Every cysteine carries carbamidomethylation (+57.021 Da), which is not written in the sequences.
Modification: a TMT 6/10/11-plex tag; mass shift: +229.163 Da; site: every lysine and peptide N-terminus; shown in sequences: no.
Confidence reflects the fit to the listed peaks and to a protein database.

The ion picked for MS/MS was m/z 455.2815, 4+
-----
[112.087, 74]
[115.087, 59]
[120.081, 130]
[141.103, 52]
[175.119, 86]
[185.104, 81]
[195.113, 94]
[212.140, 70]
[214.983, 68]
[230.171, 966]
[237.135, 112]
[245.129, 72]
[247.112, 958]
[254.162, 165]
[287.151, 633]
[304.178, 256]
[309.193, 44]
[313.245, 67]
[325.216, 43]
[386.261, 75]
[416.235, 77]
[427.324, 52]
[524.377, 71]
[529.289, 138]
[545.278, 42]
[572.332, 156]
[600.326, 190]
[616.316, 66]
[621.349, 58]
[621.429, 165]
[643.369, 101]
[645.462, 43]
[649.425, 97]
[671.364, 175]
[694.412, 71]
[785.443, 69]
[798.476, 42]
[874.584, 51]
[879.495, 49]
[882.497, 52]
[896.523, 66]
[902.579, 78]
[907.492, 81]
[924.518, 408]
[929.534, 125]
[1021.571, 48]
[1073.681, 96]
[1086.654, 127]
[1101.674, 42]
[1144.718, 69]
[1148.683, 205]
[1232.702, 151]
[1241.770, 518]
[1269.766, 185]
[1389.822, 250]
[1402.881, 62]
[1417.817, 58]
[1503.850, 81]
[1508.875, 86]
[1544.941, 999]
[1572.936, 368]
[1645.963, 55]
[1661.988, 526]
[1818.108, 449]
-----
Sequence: ADEALKAKER
Conf.: 0.90
Molecular formula: C71[13C]12H143N18[15N]3O23 | Theoretical neutral mass: 1817.0979 Da | Mass error: -0.6 ppm | Explained intensity: 18% | Cleavages seen: 5 of 9 | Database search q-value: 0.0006 | Source protein: Serine/Arginine-related protein 53 (RSRC1, Q96IZ7) | Precursor neutral mass: 1817.097 Da | Residues the ladder does not order: A1-D2, L5-K6, A7-E9
Annotated peaks:
| m/z | ion |
|---|---|
| 112.087 | R-NH3 immonium |
| 175.119 | y1+ |
| 230.171 | intact tag |
| 416.235 | b2+ |
| 545.278 | b3+ |
| 616.316 | b4+ |
| 1086.654 | b6+ |
| 1402.881 | y8+ |
| 1818.108 | precursor+ |

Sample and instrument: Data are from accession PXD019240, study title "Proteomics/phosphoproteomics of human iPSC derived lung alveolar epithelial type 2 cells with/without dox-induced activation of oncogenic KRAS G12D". Organism: Homo sapiens. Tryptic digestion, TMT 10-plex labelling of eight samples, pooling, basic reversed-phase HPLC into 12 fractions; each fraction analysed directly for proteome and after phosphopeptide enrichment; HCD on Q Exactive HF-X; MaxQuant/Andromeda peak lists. Sample conditions: strain: iPSC line with NKX2-1 GFP and SFTPC tdTomato reporters; material: iPSC-derived alveolar epithelial type 2 cells; genotype: doxycycline-inducible KRAS G12D in AAVS1; extract: whole proteome; tmt mix: doxycycline vs vehicle. Proteolysis: trypsin. The spectra were recorded on Q Exactive HF-X. Where isotope peaks gave a fragment's charge, it was converted to its singly charged m/z.